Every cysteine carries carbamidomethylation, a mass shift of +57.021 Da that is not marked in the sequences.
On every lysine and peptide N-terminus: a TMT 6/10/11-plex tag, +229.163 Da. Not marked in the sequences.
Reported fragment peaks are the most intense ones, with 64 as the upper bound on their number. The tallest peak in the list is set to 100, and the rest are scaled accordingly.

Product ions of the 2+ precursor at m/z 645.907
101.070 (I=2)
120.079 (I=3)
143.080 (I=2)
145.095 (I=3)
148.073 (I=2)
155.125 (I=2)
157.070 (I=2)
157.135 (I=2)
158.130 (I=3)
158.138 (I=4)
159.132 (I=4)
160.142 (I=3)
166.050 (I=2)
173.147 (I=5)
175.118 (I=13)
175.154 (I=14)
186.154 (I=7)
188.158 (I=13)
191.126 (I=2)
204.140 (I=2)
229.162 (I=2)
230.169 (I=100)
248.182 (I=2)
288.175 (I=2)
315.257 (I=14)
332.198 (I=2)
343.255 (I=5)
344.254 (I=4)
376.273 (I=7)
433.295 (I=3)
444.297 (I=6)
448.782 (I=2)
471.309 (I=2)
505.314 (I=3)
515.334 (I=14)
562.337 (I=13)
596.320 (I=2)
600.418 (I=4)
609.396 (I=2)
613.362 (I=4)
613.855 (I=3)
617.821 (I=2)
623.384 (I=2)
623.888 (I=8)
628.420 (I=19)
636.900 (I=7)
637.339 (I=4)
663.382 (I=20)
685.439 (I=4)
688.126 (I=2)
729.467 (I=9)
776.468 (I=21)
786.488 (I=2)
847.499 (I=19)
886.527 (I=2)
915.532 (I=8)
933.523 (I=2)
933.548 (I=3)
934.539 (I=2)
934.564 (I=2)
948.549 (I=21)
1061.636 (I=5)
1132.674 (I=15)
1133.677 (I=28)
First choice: ITALTGEK - secure
Modifications: only the fixed ones; Intensity explained: 59%; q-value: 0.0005; Protein match: Probable N-acetyl-gamma-glutamyl-phosphate reductase, chloroplastic (HaLaN_18194, A0A699ZY96); Location: 67-74; Measured neutral mass: 1289.799 Da; Stretches of unproven order: none
Marked peaks:
whole tag: 230.169
y7: 948.549
y5: 776.468
y4: 663.382
b4: 628.420
y6: 847.499
a1: 315.257
b3: 515.334
y3: 562.337
b5: 729.467
b7: 915.532
prec-H2O 2+: 636.900
y1: 376.273
b2: 444.297
b1: 343.255
y2: 505.314
y4 2+: 332.198
b6: 786.488

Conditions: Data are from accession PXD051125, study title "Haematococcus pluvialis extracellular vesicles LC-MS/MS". Conditions of this sample: organism: Haematococcus pluvialis; material: extracellular vesicles from culture medium; treatment: high light (350 µmol/m2/s) and sodium acetate (45 mM) stress; extract: exosome protein extraction kit, tryptic peptides; method: TMT labelling, HPLC fractionation, LC-MS/MS. Enzyme: trypsin.